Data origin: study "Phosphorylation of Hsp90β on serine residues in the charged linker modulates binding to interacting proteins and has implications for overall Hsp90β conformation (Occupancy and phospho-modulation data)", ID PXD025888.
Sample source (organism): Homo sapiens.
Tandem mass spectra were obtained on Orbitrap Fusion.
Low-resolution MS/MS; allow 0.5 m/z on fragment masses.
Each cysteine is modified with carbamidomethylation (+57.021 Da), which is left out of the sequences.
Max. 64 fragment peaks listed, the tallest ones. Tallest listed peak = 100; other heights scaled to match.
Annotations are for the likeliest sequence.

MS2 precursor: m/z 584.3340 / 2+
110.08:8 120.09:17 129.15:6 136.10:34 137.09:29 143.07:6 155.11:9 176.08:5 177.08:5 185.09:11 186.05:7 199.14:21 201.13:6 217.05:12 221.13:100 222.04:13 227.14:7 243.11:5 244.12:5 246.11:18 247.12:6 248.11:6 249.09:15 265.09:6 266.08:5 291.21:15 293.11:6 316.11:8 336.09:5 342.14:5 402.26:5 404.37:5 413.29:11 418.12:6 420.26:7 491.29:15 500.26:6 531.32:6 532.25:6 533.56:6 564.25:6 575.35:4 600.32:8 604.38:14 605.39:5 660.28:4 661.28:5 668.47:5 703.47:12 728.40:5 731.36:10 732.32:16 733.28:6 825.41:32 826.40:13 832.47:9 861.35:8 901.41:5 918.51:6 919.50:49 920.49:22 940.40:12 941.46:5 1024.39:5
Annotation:
m/z 120.09: imm F
m/z 155.11: y1
m/z 221.13: a2
m/z 249.09: b2
m/z 291.21: y2
m/z 336.09: b3
m/z 402.26: y3-H2O
m/z 420.26: y3
m/z 491.29: y4
m/z 564.25: b5
m/z 575.35: precursor-H2O(2+)
m/z 604.38: y5
m/z 605.39: y5 iso1
m/z 703.47: y6
m/z 832.47: y7
m/z 901.41: y8-H2O
m/z 919.50: y8
m/z 920.49: y8 iso1
Sequence: TFSEVLAEK(+8)K(+8) (99%)
Mass error: +1.4 ppm
Bond coverage: 8 of 9
Organism: Homo sapiens